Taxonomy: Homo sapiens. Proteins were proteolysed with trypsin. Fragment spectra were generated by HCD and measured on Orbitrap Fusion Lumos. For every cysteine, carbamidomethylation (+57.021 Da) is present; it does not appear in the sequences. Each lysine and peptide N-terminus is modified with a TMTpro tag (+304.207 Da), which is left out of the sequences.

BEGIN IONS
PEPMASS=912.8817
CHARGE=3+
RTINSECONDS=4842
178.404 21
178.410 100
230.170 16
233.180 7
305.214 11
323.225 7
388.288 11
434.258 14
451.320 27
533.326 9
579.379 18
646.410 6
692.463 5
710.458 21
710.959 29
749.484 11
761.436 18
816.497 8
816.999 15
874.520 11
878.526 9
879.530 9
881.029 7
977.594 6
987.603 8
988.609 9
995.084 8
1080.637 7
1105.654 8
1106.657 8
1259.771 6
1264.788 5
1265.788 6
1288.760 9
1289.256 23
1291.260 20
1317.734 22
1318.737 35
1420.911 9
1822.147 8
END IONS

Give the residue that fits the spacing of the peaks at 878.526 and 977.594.
gap=99.068; residue=valine (V); residue mass=99.068

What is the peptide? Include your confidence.
EVIDLLKPDQVEGIQK
Reliability: 99%

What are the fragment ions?
- 305.214: whole tag
- 434.258: b1
- 451.320: y1
- 533.326: b2
- 579.379: y2
- 646.410: b3
- 692.463: y3
- 710.458: b7^2+
- 710.959: b7^2+ isotope
- 749.484: y4
- 761.436: b4
- 816.497: b9^2+
- 816.999: b9^2+ isotope
- 874.520: b5
- 878.526: y5
- 879.530: y5 isotope
- 977.594: y6
- 987.603: b6
- 988.609: y12^2+
- 1105.654: y7
- 1106.657: y7 isotope
- 1317.734: y9
- 1318.737: y9 isotope